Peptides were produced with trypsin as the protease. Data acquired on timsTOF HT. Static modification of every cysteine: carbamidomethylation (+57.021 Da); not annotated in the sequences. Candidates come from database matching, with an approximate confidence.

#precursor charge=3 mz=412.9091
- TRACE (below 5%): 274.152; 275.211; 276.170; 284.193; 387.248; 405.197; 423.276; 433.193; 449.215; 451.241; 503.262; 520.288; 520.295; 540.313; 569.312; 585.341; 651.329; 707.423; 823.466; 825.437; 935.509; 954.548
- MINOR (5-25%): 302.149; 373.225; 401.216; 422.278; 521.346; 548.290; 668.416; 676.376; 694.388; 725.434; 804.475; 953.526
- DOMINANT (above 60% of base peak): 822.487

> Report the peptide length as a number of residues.
It has 11 residues.

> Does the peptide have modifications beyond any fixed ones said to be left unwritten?
Nope.

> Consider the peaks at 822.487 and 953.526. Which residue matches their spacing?
Here the gap is 131.039, a match for methionine (M) with its residue mass of 131.040.

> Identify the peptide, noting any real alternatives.
IGIMPGFVFKK
P(correct): 0.99
Alternatives: none

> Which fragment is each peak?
{"y2": 275.21, "internal FK": 276.17, "b3": 284.19, "internal PGF": 302.15, "internal PGFV": 401.22, "y3": 422.28, "internal MPGF": 433.19, "y4": 521.35, "internal PGFVF": 548.29, "b6": 569.31, "y5": 668.42, "y6": 725.43, "y7": 822.49, "y8": 953.53}

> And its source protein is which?
Succinate--CoA ligase [ADP-forming] subunit alpha (sucD, A0A3M7LBH3), residues 135 to 145.